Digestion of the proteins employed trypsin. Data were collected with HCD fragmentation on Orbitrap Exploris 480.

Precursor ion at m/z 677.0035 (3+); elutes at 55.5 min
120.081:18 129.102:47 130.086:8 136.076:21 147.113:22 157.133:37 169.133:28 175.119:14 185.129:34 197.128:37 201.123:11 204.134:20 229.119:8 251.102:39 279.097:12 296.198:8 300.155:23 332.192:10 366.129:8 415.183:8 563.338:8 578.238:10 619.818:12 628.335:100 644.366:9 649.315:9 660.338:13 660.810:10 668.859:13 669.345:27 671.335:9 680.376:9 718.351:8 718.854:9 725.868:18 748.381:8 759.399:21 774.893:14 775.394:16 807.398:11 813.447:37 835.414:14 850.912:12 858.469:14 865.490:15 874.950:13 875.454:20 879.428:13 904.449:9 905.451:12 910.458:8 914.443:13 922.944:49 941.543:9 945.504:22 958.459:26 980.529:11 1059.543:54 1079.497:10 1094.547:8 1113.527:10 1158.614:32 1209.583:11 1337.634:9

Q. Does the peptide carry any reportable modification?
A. Yes, deamidation on N11.

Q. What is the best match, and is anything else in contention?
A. IASGSYLQDNN(deam)GKTYQLR
Match confidence: fairly high

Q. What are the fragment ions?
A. y1 175.119 | y5 680.376 | y7 865.490 | y8 980.529 | y9 1094.547 | y10 1209.583 | y11 1337.634 | y12++ 725.868 | y13++ 807.398 | y14++ 850.912 | y15++ 879.428 | y16++ 922.944 | y17++ 958.459 | b2 185.129 | y11-NH3++ 660.810 | a2 157.133 | parent-NH3+++ 671.335 | immonium Y 136.076

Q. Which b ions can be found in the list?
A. b2.